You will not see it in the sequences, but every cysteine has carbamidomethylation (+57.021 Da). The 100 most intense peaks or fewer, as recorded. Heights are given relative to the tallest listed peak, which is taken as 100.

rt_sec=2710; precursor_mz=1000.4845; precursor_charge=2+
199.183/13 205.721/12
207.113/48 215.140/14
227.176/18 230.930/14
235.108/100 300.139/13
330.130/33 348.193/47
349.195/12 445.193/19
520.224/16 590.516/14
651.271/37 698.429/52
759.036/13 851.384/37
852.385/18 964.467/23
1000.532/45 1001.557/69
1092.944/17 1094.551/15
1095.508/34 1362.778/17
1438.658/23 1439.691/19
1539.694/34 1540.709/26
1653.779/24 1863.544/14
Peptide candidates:
- AYILTDDIMLSLMEDEK - very strong, 99%
Intensity explained: 58%
Bonds covered: 9 of 16
Precursor neutral mass: 1998.954 Da
Fragment annotation: {"235.108": "b2", "207.113": "a2", "348.193": "b3", "651.271": "y5", "851.384": "y7", "1095.508": "y9", "1539.694": "y13", "1540.709": "y13+i", "964.467": "y8", "1438.658": "y12", "445.193": "LTDD internal", "852.385": "y7+i", "227.176": "IL internal", "520.224": "y4", "215.140": "LT internal", "199.183": "IL-28 internal", "349.195": "b3+i"}

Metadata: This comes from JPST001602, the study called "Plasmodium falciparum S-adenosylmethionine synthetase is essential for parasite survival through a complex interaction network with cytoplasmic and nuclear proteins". The protease here was trypsin. Fragmentation type: HCD.